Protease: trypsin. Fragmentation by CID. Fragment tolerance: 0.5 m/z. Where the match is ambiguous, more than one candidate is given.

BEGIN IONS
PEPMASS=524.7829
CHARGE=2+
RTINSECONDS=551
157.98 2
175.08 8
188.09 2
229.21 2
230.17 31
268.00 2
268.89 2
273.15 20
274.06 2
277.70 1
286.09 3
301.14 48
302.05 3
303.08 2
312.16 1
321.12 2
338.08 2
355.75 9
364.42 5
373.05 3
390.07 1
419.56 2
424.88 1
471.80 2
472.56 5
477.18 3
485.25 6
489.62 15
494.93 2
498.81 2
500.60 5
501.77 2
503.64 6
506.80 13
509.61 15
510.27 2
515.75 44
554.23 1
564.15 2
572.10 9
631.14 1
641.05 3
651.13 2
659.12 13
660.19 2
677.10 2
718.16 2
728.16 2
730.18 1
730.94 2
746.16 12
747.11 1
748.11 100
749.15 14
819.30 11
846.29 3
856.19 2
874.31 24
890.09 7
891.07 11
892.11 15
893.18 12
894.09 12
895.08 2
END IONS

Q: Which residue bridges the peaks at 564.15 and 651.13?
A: They sit 86.98 apart, and that matches serine (S) (residue mass 87.03).

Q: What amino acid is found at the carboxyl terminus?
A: Arginine, R.

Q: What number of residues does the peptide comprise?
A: The peptide is 8 residues long.

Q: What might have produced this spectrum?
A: [TMT6plex]-APSSSSQR
Posterior probability: 0.99
Also possible: n/a

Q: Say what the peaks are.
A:
ion	m/z
y_1	175.08
y_4-H2O²⁺	230.17
a_1	273.15
y_2-NH3	286.09
b_1	301.14
y_3-NH3	373.05
y_4	477.18
b_3	485.25
precursor-H2O²⁺	515.75
y_5	564.15
b_4	572.10
b_5-H2O	641.05
y_6	651.13
b_5	659.12
b_5 M+1	660.19
a_6	718.16
b_6-H2O	728.16
b_6	746.16
b_6 M+1	747.11
y_7	748.11
y_7 M+1	749.15
a_7	846.29
b_7	874.31

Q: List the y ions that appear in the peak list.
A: y1, y4, y5, y6 and y7.

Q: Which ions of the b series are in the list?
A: b1, b3, b4, b5, b6 and b7.

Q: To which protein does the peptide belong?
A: 116 kDa U5 small nuclear ribonucleoprotein component (Eftud2, O08810), residues 359 to 366.